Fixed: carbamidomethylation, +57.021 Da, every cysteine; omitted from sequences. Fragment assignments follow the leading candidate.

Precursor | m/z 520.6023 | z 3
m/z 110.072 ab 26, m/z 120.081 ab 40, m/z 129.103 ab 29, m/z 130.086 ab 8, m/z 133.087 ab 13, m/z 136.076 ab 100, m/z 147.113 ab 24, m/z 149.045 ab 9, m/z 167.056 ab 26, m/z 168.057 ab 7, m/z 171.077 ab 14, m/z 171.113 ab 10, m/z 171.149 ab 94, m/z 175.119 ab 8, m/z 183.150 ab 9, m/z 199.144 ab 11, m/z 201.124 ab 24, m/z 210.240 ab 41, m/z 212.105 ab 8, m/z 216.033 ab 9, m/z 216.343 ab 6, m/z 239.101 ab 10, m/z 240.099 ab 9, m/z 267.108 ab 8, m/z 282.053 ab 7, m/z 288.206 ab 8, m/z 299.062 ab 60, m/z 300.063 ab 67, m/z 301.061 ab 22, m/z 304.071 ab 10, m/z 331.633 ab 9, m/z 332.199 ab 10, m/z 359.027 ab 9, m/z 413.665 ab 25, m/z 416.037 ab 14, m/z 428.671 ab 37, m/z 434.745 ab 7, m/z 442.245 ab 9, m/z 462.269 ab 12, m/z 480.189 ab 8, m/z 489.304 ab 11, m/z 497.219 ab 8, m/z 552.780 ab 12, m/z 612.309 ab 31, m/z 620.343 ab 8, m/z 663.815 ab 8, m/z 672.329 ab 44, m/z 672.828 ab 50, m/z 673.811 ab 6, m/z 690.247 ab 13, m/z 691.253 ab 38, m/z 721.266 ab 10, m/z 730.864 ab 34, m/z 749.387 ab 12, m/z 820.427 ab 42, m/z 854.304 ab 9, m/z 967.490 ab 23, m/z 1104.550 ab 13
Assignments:
110.07 imm. H
120.08 imm. F
129.10 y1-18
130.09 y1-17
147.11 y1
171.15 a2
199.14 b2
201.12 y4-17(2+)
489.30 y5
552.78 y10(2+)
620.34 y6
672.33 y12-18(2+)
672.83 y12-18(2+) 13C
730.86 y13(2+)
749.39 y7
820.43 y8
967.49 y9
1104.55 y10
Potential peptides:
1) VVQEHFAEMAASLK [99%]
Chemical formula: C69H110N18O21S
Mass error: +2.4 ppm
Bond coverage: 9 of 13
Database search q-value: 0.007
Source protein: Collagen alpha-1(IX) chain (Col9a1, Q8BSQ4)
Residues the ladder does not order: Q3-E4, A10-L13

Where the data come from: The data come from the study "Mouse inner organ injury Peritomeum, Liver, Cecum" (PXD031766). Source organism: Mus musculus. Protein cleavage by trypsin. Fragmentation was carried out by HCD, with Q Exactive HF as the instrument.